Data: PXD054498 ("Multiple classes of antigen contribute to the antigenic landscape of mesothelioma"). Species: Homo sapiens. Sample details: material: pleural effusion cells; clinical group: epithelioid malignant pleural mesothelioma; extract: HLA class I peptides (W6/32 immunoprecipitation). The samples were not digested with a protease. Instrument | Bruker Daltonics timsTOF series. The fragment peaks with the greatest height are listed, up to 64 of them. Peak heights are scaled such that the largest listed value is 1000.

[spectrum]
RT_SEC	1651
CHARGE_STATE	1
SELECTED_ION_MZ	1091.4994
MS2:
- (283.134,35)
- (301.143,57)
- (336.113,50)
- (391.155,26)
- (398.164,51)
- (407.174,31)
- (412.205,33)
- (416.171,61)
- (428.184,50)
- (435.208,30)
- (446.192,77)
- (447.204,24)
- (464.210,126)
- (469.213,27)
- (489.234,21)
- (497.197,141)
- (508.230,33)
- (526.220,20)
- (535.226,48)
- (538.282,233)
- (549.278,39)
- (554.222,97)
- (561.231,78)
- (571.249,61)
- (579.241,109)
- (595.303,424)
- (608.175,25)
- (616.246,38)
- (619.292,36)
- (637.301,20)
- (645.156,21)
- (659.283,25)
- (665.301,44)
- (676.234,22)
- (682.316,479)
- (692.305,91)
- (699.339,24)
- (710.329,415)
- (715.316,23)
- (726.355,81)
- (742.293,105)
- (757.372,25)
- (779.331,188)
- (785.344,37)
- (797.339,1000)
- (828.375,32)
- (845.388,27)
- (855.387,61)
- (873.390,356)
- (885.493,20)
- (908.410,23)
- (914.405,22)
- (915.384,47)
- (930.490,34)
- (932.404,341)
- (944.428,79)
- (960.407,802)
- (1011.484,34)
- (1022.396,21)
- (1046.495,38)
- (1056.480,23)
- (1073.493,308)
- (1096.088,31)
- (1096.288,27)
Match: FAYDGKDYL
Estimated confidence: secure, 99%
Elemental formula: C52H70N10O16
Theoretical neutral mass: 1090.4971 Da
Precursor mass error: -4.6 ppm
Cleavages seen: 8 of 8
Protein match: HLA class I histocompatibility antigen, alpha chain E (HLA-E, P13747)
Species: Homo sapiens
Labelled peaks:
y4: 538.282
y5: 595.303
y6: 710.329
y7: 873.390
y8: 944.428
b4: 497.197
b5: 554.222
b6: 682.316
b7: 797.339
b8: 960.407
y7-H2O: 855.387
b7-H2O: 779.331
a5: 526.220
a8: 932.404
precursor-H2O: 1073.493
internal-DGK: 301.143
internal-YDG: 336.113
internal-DGKD: 416.171
internal-YDGK: 464.210